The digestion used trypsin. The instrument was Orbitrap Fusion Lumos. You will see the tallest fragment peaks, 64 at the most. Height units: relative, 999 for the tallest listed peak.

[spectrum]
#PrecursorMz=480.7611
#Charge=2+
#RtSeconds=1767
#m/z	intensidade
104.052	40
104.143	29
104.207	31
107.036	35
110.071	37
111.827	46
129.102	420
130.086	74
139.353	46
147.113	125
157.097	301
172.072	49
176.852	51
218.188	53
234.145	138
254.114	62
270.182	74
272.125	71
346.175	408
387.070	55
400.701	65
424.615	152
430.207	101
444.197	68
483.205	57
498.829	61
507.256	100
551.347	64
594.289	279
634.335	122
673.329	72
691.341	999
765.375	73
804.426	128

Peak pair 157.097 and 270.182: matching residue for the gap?
Subtraction gives 113.085, which matches the residue mass of leucine or isoleucine (L/I) (113.084).

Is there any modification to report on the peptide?
No modifications to list.

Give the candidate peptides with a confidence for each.
GVIPSSWSK
Assignment confidence: 99%

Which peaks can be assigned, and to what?
a2+ at 129.102 | y1-NH3+ at 130.086 | y1+ at 147.113 | b2+ at 157.097 | y2+ at 234.145 | internal PSS-H2O at 254.114 | b3+ at 270.182 | internal PSS at 272.125 | y6++ at 346.175 | y4+ at 507.256 | y5+ at 594.289 | y6-H2O+ at 673.329 | y6+ at 691.341 | y7+ at 804.426

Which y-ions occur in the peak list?
y1, y2, y4, y5, y6 and y7.